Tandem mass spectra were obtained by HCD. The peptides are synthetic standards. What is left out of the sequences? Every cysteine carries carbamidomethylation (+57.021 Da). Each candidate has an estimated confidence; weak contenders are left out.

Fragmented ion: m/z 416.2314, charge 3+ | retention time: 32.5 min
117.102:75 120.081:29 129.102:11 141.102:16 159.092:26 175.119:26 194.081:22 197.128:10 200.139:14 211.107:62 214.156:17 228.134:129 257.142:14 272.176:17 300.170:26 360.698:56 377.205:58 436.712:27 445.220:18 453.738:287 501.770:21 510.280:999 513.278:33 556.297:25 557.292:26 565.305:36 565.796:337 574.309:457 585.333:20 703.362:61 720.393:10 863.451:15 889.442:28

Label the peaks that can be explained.
ion	m/z
y1 +R	175.119
y5	720.393
y5++	360.698
y6++ +W	453.738
y7++ +I	510.280
y8++ +Q	574.309
b2 +VQ	228.134
y4-NH3	556.297
y5-NH3	703.362
y6-NH3	889.442
y6-NH3++	445.220
y7-NH3++	501.770
y8-NH3++	565.796
b2-NH3	211.107
a2	200.139
int IW-CO	272.176
int IW	300.170
Imm-F	120.081
Imm-W	159.092

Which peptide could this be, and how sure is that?
VQIWFQNRR (very high)

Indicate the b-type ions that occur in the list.
b2.

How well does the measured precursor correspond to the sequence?
Compared with the calculated m/z (416.2316), the error amounts to -0.6 ppm.

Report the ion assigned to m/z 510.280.
The peak at m/z 510.280 is assigned to y7++, which represents the last 7 residues (IWFQNRR), charge 2+.

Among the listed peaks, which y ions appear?
y1, y5, y6, y7 and y8.